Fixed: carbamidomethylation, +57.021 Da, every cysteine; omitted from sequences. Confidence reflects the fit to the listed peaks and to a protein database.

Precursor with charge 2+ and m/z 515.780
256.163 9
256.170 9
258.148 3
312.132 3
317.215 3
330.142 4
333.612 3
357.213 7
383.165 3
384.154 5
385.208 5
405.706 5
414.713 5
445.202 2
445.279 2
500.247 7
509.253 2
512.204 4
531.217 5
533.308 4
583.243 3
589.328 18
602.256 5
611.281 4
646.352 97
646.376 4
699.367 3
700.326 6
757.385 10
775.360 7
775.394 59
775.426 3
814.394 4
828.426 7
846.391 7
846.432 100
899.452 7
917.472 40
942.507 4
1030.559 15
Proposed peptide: LAAEGGSQAVK - 99%
Modified residues: none
Intensity explained: 79%
Bond coverage: 7 of 10
Protein match: Acyl-CoA dehydrogenase (CCNA_03184, A0A0H3CAZ0)
Residues: 146-156
Neutral mass: 1029.545 Da
Order not shown by the fragments: G6-S7, A9-K11
Explained peaks:
| m/z | ion |
|---|---|
| 317.215 | y3 |
| 445.279 | y4 |
| 589.328 | y6 |
| 646.352 | y7 |
| 775.394 | y8 |
| 846.432 | y9 |
| 917.472 | y10 |
| 256.163 | b3 |
| 385.208 | b4 |
| 258.148 | y5-NH3^2 |
| 757.385 | y8-H2O |
| 828.426 | y9-H2O |
| 414.713 | y9-H2O^2 |
| 899.452 | y10-H2O |
| 357.213 | a4 |
| 1030.559 | prec |
| 330.142 | internal-GGSQ |

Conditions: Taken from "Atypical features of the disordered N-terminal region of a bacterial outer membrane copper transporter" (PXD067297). Organism(s): Caulobacter vibrioides NA1000. Experimental condition: strain: NA1000; medium: PYE. The peptides come from proteins digested with trypsin. Spectrometer: timsTOF Pro.